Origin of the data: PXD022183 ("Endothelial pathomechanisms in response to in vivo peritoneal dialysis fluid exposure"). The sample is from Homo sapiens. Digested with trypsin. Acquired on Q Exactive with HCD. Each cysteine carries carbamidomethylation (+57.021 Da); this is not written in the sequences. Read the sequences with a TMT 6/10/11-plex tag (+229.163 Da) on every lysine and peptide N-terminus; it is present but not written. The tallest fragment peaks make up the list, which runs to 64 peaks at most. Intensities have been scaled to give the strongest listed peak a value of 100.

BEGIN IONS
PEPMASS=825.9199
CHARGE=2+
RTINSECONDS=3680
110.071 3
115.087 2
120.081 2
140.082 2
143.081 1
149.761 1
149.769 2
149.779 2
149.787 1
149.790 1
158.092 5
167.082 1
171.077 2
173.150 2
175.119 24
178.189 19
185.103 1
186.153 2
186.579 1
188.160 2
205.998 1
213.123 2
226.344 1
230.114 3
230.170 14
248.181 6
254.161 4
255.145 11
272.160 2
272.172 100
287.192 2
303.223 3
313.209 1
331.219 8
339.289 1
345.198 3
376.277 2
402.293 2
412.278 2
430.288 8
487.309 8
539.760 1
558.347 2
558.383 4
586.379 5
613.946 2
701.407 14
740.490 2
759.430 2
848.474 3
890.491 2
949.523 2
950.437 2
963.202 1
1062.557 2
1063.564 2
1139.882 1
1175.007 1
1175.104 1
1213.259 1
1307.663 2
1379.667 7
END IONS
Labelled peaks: imm. F at 120.081; y_1-NH3 at 158.092; y_1 at 175.119; whole tag at 230.170; y_2-H2O at 254.161; y_2-NH3 at 255.145; y_2 at 272.172; a_1 at 303.223; b_1 at 331.219; a_2 at 402.293; b_2-H2O at 412.278; b_2 at 430.288; b_3 at 487.309; a_4 at 558.383; b_4 at 586.379; b_5 at 701.407; b_6 at 848.474; b_7 at 949.523; y_9 at 950.437; b_12 at 1379.667
Best candidate: TVGVDFTGSNGDPR
Match confidence: secure, 99%
Modified residues: only the fixed ones; Elemental formula: C67[13C]4H112N19[15N]O25; Intensity explained: 71%; Protein match: Copine-3 (CPNE3, O75131); Residues: 293-306; Specificity: one end was not made by the enzyme